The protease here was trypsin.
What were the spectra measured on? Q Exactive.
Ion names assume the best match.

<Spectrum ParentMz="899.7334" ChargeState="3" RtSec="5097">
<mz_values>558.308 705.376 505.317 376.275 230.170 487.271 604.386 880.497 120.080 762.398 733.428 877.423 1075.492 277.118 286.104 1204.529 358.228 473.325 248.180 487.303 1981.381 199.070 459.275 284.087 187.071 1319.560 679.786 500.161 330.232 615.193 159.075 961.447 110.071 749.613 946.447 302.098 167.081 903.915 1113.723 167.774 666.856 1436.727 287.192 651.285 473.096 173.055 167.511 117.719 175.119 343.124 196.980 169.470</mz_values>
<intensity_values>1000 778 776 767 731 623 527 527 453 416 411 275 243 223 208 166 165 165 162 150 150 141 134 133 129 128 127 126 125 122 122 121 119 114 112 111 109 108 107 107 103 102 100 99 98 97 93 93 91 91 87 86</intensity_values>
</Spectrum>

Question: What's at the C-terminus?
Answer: Residue: lysine (K).

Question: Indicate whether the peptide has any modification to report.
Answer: Reportable modification: yes; a TMT 6/10/11-plex tag on the N-terminus, phosphorylation on S8 and a TMT 6/10/11-plex tag on K20.

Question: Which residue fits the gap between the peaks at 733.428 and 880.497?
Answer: Spacing 147.069 -> phenylalanine (F), residue mass 147.068.

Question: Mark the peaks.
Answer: 376.275 y1+ +K(+229.16), 505.317 y2+ +E, 604.386 y3+ +V, 733.428 y4+ +E, 880.497 y5+ +F, 287.192 b1+ +(+229.16)-G, 358.228 b2+ +A, 487.271 b3+ +E, 558.308 b4+ +A, 705.376 b5+ +F, 762.398 b6+ +G, 877.423 b7+ +D, 487.303 y2-H2O+, 946.447 b8-H3PO4+, 1075.492 b9-H3PO4+, 1204.529 b10-H3PO4+, 1319.560 b11-H3PO4+, 330.232 a2+, 459.275 a3+, 159.075 internal-GE-CO, 173.055 internal-GD, 187.071 internal-GE, 277.118 internal-FE, 284.087 internal-EDG-H2O, 302.098 internal-EDG, 120.080 F immonium, 230.170 cleaved tag

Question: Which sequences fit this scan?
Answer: (+229.16)-GAEAFGDS(+79.97)EEDGEDVFEVEK(+229.16)
Estimated probability: 99%
Other candidates: nothing close

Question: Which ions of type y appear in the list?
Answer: y1, y2, y3, y4 and y5.

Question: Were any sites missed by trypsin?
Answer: No.

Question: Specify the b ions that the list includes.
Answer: b1, b2, b3, b4, b5, b6 and b7.

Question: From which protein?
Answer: M-phase phosphoprotein 8 (MPHOSPH8, Q99549), residues 44 to 63.